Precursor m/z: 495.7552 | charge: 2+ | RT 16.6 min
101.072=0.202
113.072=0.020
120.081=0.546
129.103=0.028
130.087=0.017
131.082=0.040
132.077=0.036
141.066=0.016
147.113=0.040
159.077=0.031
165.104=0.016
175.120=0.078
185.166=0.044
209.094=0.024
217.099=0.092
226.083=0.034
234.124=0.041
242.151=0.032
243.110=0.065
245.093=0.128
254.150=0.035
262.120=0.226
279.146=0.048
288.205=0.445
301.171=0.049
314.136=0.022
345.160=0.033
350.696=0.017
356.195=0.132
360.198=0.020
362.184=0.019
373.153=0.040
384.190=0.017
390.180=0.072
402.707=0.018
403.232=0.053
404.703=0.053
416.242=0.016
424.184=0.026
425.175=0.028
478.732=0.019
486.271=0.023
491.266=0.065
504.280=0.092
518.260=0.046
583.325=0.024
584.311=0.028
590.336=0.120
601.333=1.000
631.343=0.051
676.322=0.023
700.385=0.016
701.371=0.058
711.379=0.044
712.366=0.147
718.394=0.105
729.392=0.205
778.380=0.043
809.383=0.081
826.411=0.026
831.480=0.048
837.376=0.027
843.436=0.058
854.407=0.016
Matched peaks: 175.120 -> y1 +R, 288.205 -> y2 +L, 403.232 -> y3 +D, 504.280 -> y4 +T, 601.333 -> y5 +P, 301.171 -> y5^2, 729.392 -> y6 +Q, 843.436 -> y7 +N, 262.120 -> b2 +FN, 390.180 -> b3 +Q, 486.271 -> y4-H2O, 583.325 -> y5-H2O, 584.311 -> y5-NH3, 711.379 -> y6-H2O, 712.366 -> y6-NH3, 356.195 -> y6-H2O^2, 826.411 -> y7-NH3, 245.093 -> b2-NH3, 373.153 -> b3-NH3, 234.124 -> a2, 362.184 -> a3, 243.110 -> internal-NQ, 314.136 -> internal-PTD, 101.072 -> imm Q, 120.081 -> imm F
Interpretation: FNQPTDLR
Posterior probability: 0.99
Intensity explained: 72% | Backbone bonds with an ion: 7 of 7 | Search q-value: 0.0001 | From protein: Hydrogenase iron-sulfur subunit (C3Y92_00570, A0A4P6HF81)

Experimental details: Experimental condition: material: cells; genotype: wild type; treatment: electron donor: methanol; dose: 20 mM; medium: sulfate basal medium with cobalt and vitamin B12; time: mid-exponential phase. Proteolysis: trypsin. MS instrument: Orbitrap Exploris 480 | fragmentation: HCD.